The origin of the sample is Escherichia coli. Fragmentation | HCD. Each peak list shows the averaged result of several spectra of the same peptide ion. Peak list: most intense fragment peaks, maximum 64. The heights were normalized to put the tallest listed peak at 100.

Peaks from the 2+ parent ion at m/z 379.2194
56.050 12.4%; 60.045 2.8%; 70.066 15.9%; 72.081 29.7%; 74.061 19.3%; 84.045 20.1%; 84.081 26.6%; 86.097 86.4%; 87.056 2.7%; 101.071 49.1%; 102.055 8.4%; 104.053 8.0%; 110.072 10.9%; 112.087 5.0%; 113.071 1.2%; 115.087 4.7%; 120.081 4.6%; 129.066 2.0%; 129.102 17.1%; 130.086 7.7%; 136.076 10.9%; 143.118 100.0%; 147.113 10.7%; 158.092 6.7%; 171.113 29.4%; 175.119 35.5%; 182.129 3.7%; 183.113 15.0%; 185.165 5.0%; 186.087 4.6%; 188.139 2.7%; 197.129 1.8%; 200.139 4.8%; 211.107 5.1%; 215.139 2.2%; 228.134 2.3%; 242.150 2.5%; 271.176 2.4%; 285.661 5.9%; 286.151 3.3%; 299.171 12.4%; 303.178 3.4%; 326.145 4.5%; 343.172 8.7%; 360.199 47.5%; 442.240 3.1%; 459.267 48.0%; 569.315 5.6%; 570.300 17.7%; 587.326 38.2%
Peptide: GLQVGQR
Confidence in the match: almost certain
Alternatives: -
Modifications: none
Molecular formula: C31H56N12O10
Calculated mass: 756.4242 Da
Bond coverage: 5 of 6
Organism: Escherichia coli
Stretches of unproven order: G1-L2
Matched peaks: y1 +R 175.119, y2 +Q 303.178, y3 +G 360.199, y4 +V 459.267, y5 +Q 587.326, b2 +GL 171.113, b3 +Q 299.171, y1-NH3 158.092, y2-NH3 286.151, y3-NH3 343.172, y4-NH3 442.240, y5-NH3 570.300, a2 143.118, a3 271.176, GQ internal 186.087, QV-CO internal 200.139, QV internal 228.134, LQ internal 242.150, V immonium 72.081, Q-NH3 immonium 84.045, L/I immonium 86.097, Q immonium 101.071, R-NH3 immonium 112.087